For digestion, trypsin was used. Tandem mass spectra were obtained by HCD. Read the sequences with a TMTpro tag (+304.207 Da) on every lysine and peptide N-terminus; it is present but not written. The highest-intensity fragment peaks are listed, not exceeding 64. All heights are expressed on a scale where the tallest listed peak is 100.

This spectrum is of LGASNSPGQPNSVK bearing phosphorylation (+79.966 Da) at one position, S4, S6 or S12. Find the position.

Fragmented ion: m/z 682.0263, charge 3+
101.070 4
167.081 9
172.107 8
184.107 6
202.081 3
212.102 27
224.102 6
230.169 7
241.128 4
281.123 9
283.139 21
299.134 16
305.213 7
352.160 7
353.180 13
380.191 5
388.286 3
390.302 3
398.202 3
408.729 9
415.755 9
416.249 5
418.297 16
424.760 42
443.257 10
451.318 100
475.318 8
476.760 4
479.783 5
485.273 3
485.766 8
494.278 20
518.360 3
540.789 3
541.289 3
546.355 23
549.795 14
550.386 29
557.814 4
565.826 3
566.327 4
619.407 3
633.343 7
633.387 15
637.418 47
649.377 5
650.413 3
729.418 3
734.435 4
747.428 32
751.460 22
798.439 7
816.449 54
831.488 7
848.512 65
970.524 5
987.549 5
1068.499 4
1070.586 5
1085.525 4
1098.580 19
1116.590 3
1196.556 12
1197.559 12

Result: site S6, LGASNS[Phospho]PGQPNSVK. The observation of b4+ at 633.387 and b5+ at 747.428 is consistent with S6 and inconsistent with S4. There is a fit between y5++ at 424.760, y3+ at 637.418 and y5+ at 848.512 and S6, and none between y5++ at 424.760, y3+ at 637.418 and y5+ at 848.512 and S12.

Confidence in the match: firm
What each peak is: immonium Q = 101.070; int(PN-CO) = 184.107; int(SN) = 202.081; int(PN) = 212.102; int(PNS-H2O) = 281.123; int(PGQ) = 283.139; int(PNS) = 299.134; cleaved tag = 305.213; int(PGQP) = 380.191; a1+ = 390.302; int(PNSV) = 398.202; y5-H2O++ = 415.755; y5-NH3++ = 416.249; b1+ = 418.297; y5++ = 424.760; y1+ = 451.318; b2+ = 475.318; y6-H2O++ = 479.783; a3+ = 518.360; b3+ = 546.355; y2+ = 550.386; y8++ = 565.826; y8++ isotope = 566.327; y3-H2O+ = 619.407; b4+ = 633.387; y3+ = 637.418; b5-H2O+ = 729.418; y4-NH3+ = 734.435; b5+ = 747.428; y4+ = 751.460; b6-H3PO4+ = 816.449; y5-NH3+ = 831.488; y5+ = 848.512; b8-H3PO4+ = 970.524; b8+ = 1068.499; b9-H3PO4+ = 1098.580; b9+ = 1196.556; b9+ isotope = 1197.559